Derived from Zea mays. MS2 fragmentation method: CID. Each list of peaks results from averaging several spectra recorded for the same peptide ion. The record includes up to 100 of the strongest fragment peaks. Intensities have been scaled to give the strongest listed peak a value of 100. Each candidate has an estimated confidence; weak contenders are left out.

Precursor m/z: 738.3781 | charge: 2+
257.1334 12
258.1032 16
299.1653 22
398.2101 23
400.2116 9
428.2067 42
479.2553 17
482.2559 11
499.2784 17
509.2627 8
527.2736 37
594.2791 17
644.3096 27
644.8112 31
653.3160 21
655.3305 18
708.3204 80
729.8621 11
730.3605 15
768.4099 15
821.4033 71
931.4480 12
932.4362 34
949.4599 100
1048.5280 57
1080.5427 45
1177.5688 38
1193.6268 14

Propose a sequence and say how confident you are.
{"GLQEVQINDNFAK": "99%"}

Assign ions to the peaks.
internal QE 258.1032, b3 299.1653, a4 400.2116, b4 428.2067, y4 479.2553, a5 499.2784, b5-18 509.2627, b5 527.2736, y5 594.2791, y11-18(2+) 644.3096, y11-18(2+) iso1 644.8112, y11(2+) 653.3160, b6 655.3305, y6 708.3204, b7 768.4099, y7 821.4033, y8-18 931.4480, y8-17 932.4362, y8 949.4599, y9 1048.5280, y10 1177.5688

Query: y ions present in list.
y4, y5, y6, y7, y8, y9, y10 and y11.

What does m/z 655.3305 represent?
Ion b6 is the peak at m/z 655.3305: the first 6 residues (GLQEVQ), charge 1+.

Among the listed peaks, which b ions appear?
b3, b4, b5, b6 and b7.